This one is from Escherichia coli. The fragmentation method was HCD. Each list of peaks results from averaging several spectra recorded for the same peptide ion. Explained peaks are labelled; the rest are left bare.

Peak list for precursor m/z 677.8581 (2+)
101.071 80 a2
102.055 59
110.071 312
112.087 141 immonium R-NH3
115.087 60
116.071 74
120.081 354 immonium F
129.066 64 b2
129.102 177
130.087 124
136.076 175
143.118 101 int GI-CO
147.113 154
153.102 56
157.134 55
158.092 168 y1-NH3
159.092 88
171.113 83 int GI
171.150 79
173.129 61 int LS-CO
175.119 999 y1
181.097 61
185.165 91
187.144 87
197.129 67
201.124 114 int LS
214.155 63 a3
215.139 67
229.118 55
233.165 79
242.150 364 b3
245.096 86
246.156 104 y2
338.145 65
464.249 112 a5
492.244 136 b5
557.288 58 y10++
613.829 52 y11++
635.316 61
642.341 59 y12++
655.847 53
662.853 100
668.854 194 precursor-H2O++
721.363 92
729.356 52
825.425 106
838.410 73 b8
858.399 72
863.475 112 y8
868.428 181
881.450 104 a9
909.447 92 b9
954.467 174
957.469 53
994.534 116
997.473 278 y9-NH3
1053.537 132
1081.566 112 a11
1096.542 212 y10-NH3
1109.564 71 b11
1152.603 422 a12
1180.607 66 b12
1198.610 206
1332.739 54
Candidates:
  AGIVEFAQALSAR with a sodium ion in place of a proton (+21.982 Da) (unlocalised), confident, 99%
Protein's organism: Escherichia coli